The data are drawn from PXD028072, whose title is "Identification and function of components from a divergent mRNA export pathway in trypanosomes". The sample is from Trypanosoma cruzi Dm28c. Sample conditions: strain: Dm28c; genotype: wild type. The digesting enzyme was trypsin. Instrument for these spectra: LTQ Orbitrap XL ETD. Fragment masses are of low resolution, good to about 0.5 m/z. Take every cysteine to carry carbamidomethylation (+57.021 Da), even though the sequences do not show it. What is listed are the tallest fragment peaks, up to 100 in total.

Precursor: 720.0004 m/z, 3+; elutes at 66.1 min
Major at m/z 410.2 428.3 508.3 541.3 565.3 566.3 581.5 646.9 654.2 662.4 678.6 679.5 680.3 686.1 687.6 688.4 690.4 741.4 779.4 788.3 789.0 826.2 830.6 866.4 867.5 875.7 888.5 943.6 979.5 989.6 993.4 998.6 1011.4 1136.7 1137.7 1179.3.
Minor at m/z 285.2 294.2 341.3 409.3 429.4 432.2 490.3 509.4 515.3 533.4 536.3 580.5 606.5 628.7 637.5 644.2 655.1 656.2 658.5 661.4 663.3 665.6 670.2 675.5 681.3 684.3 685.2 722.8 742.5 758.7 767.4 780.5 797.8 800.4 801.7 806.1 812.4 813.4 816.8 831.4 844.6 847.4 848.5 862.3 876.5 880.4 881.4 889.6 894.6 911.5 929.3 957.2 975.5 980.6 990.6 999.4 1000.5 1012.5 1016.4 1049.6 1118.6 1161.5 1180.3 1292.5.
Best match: FADDSYTESYISTIGVDFK (very high, 99%)
Monoisotopic mass: 2156.9790 Da; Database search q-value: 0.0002; Precursor neutral mass: 2156.979 Da; Residues whose order the peaks leave open: F1-S5, Y6-T7, T13-I14, F18-K19
Explained peaks:
| m/z | ion |
|---|---|
| 294.2 | y2 |
| 409.3 | y3 |
| 490.3 | y9++ or y4-H2O |
| 508.3 | y4 |
| 509.4 | y4 iso1 |
| 536.3 | b5 |
| 565.3 | y5 |
| 566.3 | y5 iso1 |
| 646.9 | b11++ |
| 680.3 | y12++ |
| 690.4 | b12++ |
| 779.4 | y7 |
| 780.5 | y7 iso1 |
| 788.3 | b14-H2O++ |
| 826.2 | b15++ |
| 866.4 | y8 |
| 867.5 | y8 iso1 |
| 875.7 | b16++ |
| 929.3 | b8 |
| 979.5 | y9 |
| 980.6 | y9 iso1 |
| 1016.4 | b9 |
| 1292.5 | b11 |